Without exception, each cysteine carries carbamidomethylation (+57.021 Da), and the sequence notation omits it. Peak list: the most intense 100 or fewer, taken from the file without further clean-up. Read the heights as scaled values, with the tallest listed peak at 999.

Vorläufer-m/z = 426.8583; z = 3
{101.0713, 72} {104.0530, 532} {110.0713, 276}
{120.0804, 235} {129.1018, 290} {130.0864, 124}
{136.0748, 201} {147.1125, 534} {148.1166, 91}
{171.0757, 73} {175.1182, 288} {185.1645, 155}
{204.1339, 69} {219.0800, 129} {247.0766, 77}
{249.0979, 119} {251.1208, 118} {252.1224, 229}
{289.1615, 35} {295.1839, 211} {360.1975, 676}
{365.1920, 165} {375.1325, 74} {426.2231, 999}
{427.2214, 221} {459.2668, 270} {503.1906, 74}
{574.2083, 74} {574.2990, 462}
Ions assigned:
y1	175.1182
y2	289.1615
y3	360.1975
y4	459.2668
y5	574.2990
b2	247.0766
b3	375.1325
b4	503.1906
a2	219.0800
imm. Q	101.0713
imm. M	104.0530
Peptide candidates:
1. DMQQAMDVANR [confident]
Formula: C49H83N17O19S2
Calculated mass: 1277.5493 Da
Precursor mass error: +3.0 ppm
Share of listed intensity explained: 39%
Backbone bonds with an ion: 8 of 10
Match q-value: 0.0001
Source protein: Histidinol dehydrogenase (hisD, P59400)
Location: 319-329
Taxon: Pseudomonas putida
Neutral mass: 1277.553 Da

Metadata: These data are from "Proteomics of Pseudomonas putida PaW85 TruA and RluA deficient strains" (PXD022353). Sample origin: Pseudomonas putida KT2440. Sample details: strain: PaW85 (KT2440 isogenic); material: whole cells; genotype: truA deletion; medium: M9 glucose + casamino acids; time: mid-log phase. Protease for the digest: trypsin. Data were collected on LTQ Orbitrap XL.